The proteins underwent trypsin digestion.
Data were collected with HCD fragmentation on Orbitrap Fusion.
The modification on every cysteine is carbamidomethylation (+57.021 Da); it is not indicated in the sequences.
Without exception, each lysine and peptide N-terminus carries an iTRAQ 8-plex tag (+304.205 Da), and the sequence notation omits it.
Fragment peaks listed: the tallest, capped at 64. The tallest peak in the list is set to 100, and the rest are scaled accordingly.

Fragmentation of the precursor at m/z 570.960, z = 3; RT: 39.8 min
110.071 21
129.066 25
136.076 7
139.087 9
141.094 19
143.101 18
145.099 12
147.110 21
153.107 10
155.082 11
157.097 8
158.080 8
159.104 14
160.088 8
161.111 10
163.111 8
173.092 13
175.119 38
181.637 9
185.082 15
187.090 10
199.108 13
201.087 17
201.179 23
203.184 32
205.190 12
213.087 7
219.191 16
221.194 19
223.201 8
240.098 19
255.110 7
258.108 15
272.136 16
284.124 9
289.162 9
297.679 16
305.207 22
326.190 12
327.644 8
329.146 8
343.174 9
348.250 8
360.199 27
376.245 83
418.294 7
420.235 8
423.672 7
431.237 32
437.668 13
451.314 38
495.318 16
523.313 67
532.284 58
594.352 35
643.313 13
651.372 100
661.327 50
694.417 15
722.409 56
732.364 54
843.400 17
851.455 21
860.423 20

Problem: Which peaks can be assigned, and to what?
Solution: 175.12 is y1 | 289.16 is y2 | 360.20 is y3 | 431.24 is y4 | 532.28 is y5 | 661.33 is y6 | 732.36 is y7 | 860.42 is y8 | 376.25 is b1 | 523.31 is b2 | 594.35 is b3 | 651.37 is b4 | 722.41 is b5 | 851.46 is b6 | 272.14 is y2-NH3 | 343.17 is y3-NH3 | 643.31 is y6-H2O | 843.40 is y8-NH3 | 348.25 is a1 | 495.32 is a2 | 694.42 is a5 | 129.07 is internal-AG | 155.08 is internal-TA-H2O | 173.09 is internal-TA | 201.09 is internal-AE | 240.10 is internal-EQ-H2O | 258.11 is internal-EQ | 329.15 is internal-AEQ

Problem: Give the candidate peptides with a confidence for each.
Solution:
#1 AFAGAEQAETAANR [99%]

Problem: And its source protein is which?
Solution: Actinin alpha 2 (ACTN2, A0A8D1QD64), residues 255 to 268; it is shared, with other genes numbering 16.

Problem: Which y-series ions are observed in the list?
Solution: y1, y2, y3, y4, y5, y6, y7 and y8.